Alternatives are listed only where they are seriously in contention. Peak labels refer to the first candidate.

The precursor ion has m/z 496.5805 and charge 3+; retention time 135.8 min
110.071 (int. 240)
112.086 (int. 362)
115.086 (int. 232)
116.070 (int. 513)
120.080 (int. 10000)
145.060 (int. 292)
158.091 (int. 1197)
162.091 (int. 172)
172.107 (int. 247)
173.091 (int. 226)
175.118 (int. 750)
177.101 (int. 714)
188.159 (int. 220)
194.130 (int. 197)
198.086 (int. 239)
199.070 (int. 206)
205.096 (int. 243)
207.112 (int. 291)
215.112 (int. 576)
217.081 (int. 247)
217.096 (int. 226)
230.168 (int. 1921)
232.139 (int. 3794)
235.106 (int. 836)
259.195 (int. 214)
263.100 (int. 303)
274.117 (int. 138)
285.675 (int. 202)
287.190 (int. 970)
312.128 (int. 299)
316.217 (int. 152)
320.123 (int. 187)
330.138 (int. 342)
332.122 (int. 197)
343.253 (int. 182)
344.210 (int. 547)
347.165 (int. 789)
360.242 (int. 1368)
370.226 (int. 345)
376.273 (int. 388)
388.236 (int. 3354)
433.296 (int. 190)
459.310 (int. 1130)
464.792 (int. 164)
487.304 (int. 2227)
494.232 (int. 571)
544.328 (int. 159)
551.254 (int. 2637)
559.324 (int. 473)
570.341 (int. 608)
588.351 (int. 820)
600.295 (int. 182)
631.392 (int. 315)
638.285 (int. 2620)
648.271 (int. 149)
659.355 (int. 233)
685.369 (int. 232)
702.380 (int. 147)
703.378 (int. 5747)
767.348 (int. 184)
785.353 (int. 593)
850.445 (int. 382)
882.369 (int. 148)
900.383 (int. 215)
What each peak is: 175.118 y1 | 232.139 y2 | 347.165 y3 | 494.232 y4 | 551.254 y5 | 638.285 y6 | 785.353 y7 | 900.383 y8 | 287.190 b1 | 388.236 b2 | 487.304 b3 | 588.351 b4 | 703.378 b5 | 850.445 b6 | 158.091 y1-NH3 | 215.112 y2-NH3 | 330.138 y3-NH3 | 767.348 y7-H2O | 882.369 y8-H2O | 370.226 b2-H2O | 570.341 b4-H2O | 685.369 b5-H2O | 259.195 a1 | 360.242 a2 | 459.310 a3 | 145.060 internal SG | 177.101 internal GF-CO | 199.070 internal TD-H2O | 205.096 internal GF | 207.112 internal FS-CO | 217.081 internal TD | 217.096 internal FS-H2O | 235.106 internal FS | 263.100 internal DF | 320.123 internal GFD | 112.086 imm(R-NH3) | 120.080 imm(F) | 230.168 whole tag
Best hit: (+229.16)-GTVTDFSGFDGR, 99%
PTMs: a TMT 6/10/11-plex tag on the N-terminus
Chemical formula: C62[13C]4H99N16[15N]O22
Theoretical neutral mass: 1486.7255 Da
Mass error: -3.9 ppm
Explained intensity: 88%
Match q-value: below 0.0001

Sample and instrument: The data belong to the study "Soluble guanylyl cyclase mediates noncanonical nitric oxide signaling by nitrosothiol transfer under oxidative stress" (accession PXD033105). Species in the dataset: Mus musculus and Rattus norvegicus. The protein sample was treated with trypsin for digestion. Measurements were performed with Q Exactive HF as the instrument.